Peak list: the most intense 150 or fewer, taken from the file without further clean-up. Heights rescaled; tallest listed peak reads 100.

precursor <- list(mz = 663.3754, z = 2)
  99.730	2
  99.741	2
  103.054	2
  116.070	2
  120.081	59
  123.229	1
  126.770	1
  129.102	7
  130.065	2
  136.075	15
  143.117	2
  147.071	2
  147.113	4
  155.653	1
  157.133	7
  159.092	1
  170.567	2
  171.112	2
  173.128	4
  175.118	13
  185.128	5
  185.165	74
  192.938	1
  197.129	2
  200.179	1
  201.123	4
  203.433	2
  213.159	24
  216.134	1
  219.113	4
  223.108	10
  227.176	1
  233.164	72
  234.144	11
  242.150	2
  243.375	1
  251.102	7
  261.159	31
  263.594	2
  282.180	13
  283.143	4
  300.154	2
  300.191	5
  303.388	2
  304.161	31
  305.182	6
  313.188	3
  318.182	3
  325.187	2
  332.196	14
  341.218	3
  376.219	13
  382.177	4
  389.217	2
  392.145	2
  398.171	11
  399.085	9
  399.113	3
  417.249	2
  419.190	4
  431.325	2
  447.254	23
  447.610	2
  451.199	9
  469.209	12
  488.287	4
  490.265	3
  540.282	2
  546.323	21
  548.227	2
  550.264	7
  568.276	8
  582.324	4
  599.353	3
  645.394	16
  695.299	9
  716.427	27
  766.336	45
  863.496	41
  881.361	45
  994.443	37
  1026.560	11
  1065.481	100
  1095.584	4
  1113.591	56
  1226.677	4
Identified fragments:
- 120.081: imm F
- 129.102: y1-H2O
- 136.075: imm Y
- 143.117: int AV-CO
- 147.113: y1
- 171.112: int AV
- 173.128: int IS-CO
- 185.165: a2
- 201.123: int IS
- 213.159: b2
- 216.134: y2-H2O
- 219.113: int FA
- 223.108: int SY-CO
- 234.144: y2
- 242.150: int VAA
- 251.102: int SY
- 282.180: b3-H2O
- 300.191: b3
- 305.182: y3
- 313.188: int VAAA
- 318.182: int FAV
- 341.218: int AVVA
- 376.219: y4
- 382.177: int YFA
- 398.171: int SYF
- 417.249: int FAVV
- 447.254: y5
- 469.209: int SYFA
- 546.323: y6
- 645.394: y7
- 716.427: y8
- 863.496: y9
- 1026.560: y10
- 1095.584: y11-H2O
- 1113.591: y11
- 1226.677: y12
Peptide: VISYFAVVAAASK
ID confidence: very high
Close rivals: none close
Modifications: none; Chemical formula: C63H100N14O17; Intensity explained: 50%; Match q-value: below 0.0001; Measured neutral mass: 1324.736 Da; Residues whose order the peaks leave open: none
Another precursor seems to contribute: FIALDAFEDER (2+), giving y1 175.118, b2 261.159, y2 304.161, b3 332.196, y3 419.190, y4 548.227, y5 695.299, y6 766.336, y7 881.361, y8 994.443, y9 1065.481

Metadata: organism=Schistosoma mansoni. Cleavage enzyme: trypsin. What were the spectra measured on? Q Exactive HF.